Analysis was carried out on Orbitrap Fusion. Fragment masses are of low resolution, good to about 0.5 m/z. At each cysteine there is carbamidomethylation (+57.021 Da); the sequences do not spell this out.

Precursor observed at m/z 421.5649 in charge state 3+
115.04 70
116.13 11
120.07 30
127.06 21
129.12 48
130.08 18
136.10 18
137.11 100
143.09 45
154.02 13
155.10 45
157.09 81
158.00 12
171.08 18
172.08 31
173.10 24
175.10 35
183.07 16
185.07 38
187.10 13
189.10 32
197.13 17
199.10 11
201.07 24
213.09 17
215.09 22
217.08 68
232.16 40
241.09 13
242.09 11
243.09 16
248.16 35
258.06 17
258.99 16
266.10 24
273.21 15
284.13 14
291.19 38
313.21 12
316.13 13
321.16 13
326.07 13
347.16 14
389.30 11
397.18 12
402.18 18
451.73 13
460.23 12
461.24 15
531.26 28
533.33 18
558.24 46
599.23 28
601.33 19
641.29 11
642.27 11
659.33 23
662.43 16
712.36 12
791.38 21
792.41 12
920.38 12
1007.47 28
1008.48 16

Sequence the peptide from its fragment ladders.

The precursor ion at m/z 421.5649 carries charge 3+, so its neutral mass is 1261.673 Da.

y series from the C-terminal end, starting value H2O + H+ (19.018):
y? 155.10: +136.08 = an unassigned stretch
y? 291.19: +136.09 = an unassigned stretch
y? 533.33: +242.14 = maybe E + L/I, or K/Q + N; order not shown
y? 662.43: +129.10 = E
y? 791.38: +128.95 = E
y? 920.38: +129.00 = E
y? 1007.47: +87.09 = S
Going from the last y ion to the whole peptide (MH+): 255.21 = maybe R + V; order not shown

b series, read from the N-terminus, beginning at a proton (1.007):
b2 143.09: +142.08 = perhaps A + A
b? 601.33: +458.24 = an unassigned stretch

Given the precursor mass, the b ion at 143.09 and the y ion at 1007.47 break bonds that are 113.13 apart: L/I

Result: (142.08 Da)LSEEE(242.14 Da)(136.09 Da)(136.08 Da), incomplete where a mass is shown. L is written for L/I.

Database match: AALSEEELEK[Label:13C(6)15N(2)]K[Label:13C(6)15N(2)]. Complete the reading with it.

AA accounts for the 142.08 gap (calc. 142.074).
LE accounts for the 242.14 gap (calc. 242.127).
K[Label:13C(6)15N(2)] accounts for the 136.09 gap (calc. 136.109).
K[Label:13C(6)15N(2)] accounts for the 136.08 gap (calc. 136.109).
Calculated mass 1261.674 Da; observed 1261.673 Da.

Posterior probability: 0.99
Labelled peaks: a2+ 115.04 | y1-H2O+ 137.11 | b2+ 143.09 | y1+ 155.10 | y2-H2O+ 273.21 | y2+ 291.19 | y3-H2O+ 402.18 | y7++ 461.24 | y4+ 533.33 | b6+ 601.33 | y5+ 662.43 | y6+ 791.38 | y6+ 13C 792.41 | y7+ 920.38 | y8+ 1007.47 | y8+ 13C 1008.48